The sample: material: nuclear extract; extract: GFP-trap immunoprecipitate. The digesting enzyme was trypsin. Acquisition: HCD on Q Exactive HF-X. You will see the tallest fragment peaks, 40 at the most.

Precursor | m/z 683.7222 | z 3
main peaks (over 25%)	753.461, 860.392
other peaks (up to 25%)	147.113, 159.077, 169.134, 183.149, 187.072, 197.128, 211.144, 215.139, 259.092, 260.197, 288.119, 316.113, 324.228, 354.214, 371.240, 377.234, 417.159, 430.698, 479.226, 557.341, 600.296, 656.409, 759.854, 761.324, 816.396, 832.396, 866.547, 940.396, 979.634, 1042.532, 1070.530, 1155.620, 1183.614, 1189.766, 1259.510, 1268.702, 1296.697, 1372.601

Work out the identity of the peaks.
371.240  y3 +PVR
557.341  y5 +SV
656.409  y6 +V
753.461  y7 +P
377.234  y7++
866.547  y8 +I
979.634  y9 +I
1189.766  y11 +PL
761.324  b7
860.392  b8 +V
430.698  b8++
479.226  b9++ +P
1070.530  b10 +L
1183.614  b11 +I
1296.697  b12 +I
354.214  y3-NH3
832.396  a8
1042.532  a10
1155.620  a11
1268.702  a12
169.134  int VP-CO
183.149  int PL-CO
197.128  int VP
211.144  int PL
259.092  int EE
324.228  int PLI

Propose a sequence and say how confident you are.
  AREESGMVPLIIPVSVPVR 99%

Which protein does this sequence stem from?
Mitotic deacetylase associated SANT domain protein (Mideas, E9Q2I4), residues 508 to 526.

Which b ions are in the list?
b7, b8, b9, b10, b11 and b12.

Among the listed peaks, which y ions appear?
y3, y5, y6, y7, y8, y9 and y11.

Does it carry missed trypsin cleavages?
The number of missed sites is 1: after R2.